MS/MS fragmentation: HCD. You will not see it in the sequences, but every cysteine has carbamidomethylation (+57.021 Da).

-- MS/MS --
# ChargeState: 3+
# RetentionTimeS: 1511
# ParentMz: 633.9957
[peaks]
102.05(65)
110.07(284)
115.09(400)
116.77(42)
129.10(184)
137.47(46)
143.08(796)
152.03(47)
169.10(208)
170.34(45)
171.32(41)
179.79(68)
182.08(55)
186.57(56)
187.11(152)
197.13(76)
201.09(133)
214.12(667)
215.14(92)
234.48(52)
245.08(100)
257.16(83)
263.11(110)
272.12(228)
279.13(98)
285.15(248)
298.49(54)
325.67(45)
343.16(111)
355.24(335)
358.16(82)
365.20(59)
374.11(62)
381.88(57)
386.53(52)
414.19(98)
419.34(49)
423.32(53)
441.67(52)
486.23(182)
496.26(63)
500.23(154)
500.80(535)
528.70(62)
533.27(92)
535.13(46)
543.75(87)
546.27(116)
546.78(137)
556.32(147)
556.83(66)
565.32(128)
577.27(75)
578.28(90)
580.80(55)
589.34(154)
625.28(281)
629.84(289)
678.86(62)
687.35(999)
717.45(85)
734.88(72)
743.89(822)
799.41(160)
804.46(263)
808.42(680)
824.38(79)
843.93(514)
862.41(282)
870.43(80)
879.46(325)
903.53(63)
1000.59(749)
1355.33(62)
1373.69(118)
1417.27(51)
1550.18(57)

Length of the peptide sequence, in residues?
A total of 18 residues.

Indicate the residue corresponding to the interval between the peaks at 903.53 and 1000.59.
That is a gap of 97.06, so it matches proline (P) (residue mass 97.05).

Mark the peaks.
589.34,y5
804.46,y7 +SK
903.53,y8 +V
1000.59,y9 +P
500.80,y9^2
565.32,y10^2 +E
629.84,y11^2 +E
1373.69,y12 +D
687.35,y12^2
743.89,y13^2 +I
808.42,y14^2 +E
843.93,y15^2 +A
879.46,y16^2 +A
143.08,b2 +AA
214.12,b3 +A
285.15,b4 +A
414.19,b5 +E
556.32,y10-18^2
799.41,y14-18^2
115.09,a2
257.16,a4
169.10,int VS-18
187.11,int VS
197.13,int PV
201.09,int AE
245.08,int DE
272.12,int AAE
343.16,int AAAE
358.16,int EID
102.05,immonium E

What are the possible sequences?
AAAAEIDEEPVSKAKQSR
Assignment confidence: near certain
Other contenders: none